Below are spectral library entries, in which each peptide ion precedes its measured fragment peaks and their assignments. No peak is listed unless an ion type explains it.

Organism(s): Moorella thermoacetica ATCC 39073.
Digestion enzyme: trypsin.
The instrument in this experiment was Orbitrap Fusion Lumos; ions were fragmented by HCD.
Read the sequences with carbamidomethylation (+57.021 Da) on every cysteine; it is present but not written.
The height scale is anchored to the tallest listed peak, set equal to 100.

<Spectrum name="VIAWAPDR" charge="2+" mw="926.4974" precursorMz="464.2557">
<Mz>158.093 175.119 185.165 213.160 290.146 370.172 387.199 458.238 644.313 715.352</Mz>
<rel_int>11 38 58 25 16 9 24 16 29 100</rel_int>
<ion>"y(1)-17" "y(1)" "a(2)" "b(2)" "y(2)" "y(3)-17" "y(3)" "y(4)" "y(5)" "y(6)"</ion>
</Spectrum>
Estimated probability: 99%

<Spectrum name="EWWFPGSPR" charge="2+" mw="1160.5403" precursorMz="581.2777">
<Mz>120.081 159.092 175.119 298.119 316.129 484.200 513.279 660.347 846.425</Mz>
<rel_int>23 45 32 15 15 10 100 34 36</rel_int>
<ion>"imm F" "imm W" "y(1)" "b(2)-18" "b(2)" "b(3)-18" "y(5)" "y(6)" "y(7)"</ion>
</Spectrum>
Estimated probability: 99%